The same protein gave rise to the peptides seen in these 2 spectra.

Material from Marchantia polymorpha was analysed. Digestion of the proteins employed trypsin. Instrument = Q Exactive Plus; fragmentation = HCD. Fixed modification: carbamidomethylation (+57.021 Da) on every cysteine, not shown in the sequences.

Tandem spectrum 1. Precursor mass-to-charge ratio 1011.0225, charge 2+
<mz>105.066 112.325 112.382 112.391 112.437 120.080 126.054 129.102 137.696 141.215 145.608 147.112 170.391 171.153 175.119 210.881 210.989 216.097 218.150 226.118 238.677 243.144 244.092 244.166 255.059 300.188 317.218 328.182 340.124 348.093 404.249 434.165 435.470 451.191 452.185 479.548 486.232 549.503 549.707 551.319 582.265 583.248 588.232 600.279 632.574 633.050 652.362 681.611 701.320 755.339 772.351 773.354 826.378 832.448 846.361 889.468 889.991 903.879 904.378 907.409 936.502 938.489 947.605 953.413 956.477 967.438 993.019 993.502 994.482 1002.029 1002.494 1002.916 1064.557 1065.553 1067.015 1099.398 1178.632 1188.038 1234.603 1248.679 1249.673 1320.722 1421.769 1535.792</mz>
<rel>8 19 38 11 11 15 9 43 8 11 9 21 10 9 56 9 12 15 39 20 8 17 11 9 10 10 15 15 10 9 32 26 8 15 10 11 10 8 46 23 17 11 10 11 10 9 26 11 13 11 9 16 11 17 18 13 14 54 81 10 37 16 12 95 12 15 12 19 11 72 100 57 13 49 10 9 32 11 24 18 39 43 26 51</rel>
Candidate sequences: {"ENNKNTAALQ(deam)GNITFSVAK": 0.95}
Ion assignments:
p-NH3^2: 1002.494
p-H2O^2: 1002.029
y15: 1535.792
y10: 1065.553
y1-H2O: 129.102
y13: 1320.722
y2: 218.150
y12: 1249.673
y9: 936.502
y4: 404.249
y11: 1178.632
y14: 1421.769
y6: 652.362
y5: 551.319
y1: 147.112
internal NK: 243.144
b5-H2O: 582.265
y16^2: 832.448
y3: 317.218
a2: 216.097
imm F: 120.080
y17^2: 889.468
b6: 701.320
b9: 956.477
b5-NH3: 583.248
b7-NH3: 755.339
b5: 600.279
b8-NH3: 826.378
b2: 244.092
y3-NH3: 300.188
b3-H2O: 340.124
b4: 486.232
b7: 772.351

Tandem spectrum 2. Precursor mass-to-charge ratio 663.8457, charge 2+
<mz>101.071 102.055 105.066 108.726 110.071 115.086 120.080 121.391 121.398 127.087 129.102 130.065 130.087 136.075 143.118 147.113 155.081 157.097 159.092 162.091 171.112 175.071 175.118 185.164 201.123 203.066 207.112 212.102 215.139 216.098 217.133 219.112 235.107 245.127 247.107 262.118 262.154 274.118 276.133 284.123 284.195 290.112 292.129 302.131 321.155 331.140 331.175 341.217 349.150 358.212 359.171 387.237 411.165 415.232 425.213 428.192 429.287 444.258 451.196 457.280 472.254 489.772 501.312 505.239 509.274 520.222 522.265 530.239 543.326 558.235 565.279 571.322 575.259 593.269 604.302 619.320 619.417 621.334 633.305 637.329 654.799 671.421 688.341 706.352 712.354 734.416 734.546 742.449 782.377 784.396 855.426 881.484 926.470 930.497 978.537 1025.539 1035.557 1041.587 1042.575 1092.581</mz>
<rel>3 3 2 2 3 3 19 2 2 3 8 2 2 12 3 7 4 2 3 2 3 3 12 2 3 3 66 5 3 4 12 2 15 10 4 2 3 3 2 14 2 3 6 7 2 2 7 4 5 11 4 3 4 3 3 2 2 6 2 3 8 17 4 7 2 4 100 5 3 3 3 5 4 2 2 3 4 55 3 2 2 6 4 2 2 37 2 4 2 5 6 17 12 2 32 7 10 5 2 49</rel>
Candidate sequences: {"SFGGPFLVPSYR": 0.99}
Ion assignments:
y4: 522.265
a2: 207.112
y5: 621.334
y10: 1092.581
y6: 734.416
y8: 978.537
imm F: 120.080
y8^2: 489.772
y7: 881.484
b2: 235.107
internal PF-CO: 217.133
imm Y: 136.075
y1: 175.118
internal PFL: 358.212
internal PF: 245.127
y9: 1035.557
y4-NH3: 505.239
b3: 292.129
internal GGP: 212.102
b4: 349.150
b6-H2O: 575.259
internal GP: 155.081
internal FGGP: 359.171
b7-H2O: 688.341
b3-H2O: 274.118
y3: 425.213
internal PFLV: 457.280
internal GPFL: 415.232
internal GP-CO: 127.087
y2-NH3: 321.155
b4-H2O: 331.140
b5-H2O: 428.192
b6: 593.269
internal FGG: 262.118
b7: 706.352
y9-H2O^2: 509.274
y5-NH3: 604.302

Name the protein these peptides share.
33 kDa subunit of oxygen evolving system of photosystem II (AXG93_4295s1910, A0A176WD99).

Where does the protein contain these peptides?
SFGGPFLVPSYR (223-234), ENNKNTAALQGNITFSVAK (270-288).

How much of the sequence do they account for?
9% (31 of 329 residues).